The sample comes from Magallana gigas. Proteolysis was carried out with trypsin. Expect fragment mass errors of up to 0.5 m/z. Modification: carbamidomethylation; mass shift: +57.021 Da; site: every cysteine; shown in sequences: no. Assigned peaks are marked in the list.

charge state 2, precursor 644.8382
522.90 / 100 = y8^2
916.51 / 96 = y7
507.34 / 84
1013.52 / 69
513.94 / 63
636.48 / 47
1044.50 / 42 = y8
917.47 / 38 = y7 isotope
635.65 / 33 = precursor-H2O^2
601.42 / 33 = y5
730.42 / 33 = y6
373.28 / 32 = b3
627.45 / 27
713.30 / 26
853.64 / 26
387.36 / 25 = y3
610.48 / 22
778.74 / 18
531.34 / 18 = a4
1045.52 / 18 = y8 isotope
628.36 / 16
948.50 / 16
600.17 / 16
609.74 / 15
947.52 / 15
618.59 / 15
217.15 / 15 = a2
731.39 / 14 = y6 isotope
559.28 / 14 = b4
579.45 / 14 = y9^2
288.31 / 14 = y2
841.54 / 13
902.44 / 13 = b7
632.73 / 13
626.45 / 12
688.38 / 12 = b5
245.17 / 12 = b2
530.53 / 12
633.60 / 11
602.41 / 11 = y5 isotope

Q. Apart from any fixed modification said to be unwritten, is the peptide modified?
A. No, there is none to report.

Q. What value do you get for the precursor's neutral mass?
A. 1287.662 Da, found by subtracting 1.00728 from the m/z and multiplying the difference by 2.

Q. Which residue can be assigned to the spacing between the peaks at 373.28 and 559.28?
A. The observed gap, 186.00, agrees with the residue mass of tryptophan (W), 186.08.

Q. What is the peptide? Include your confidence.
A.
#1 MIQWEDVVLR: confident, 99%

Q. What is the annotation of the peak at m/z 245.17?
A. That's b2 at m/z 245.17, in other words the first 2 residues (MI), charge 1+.

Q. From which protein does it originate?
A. E3 ubiquitin-protein ligase MARCHF5 (CGI_10009450, K1PUY1), residues 160 to 169; number of other genes with the same peptide: 1.

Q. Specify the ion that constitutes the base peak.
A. That's y8^2 at m/z 522.90, in other words the last 8 residues (QWEDVVLR), charge 2+.

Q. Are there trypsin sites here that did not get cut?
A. None.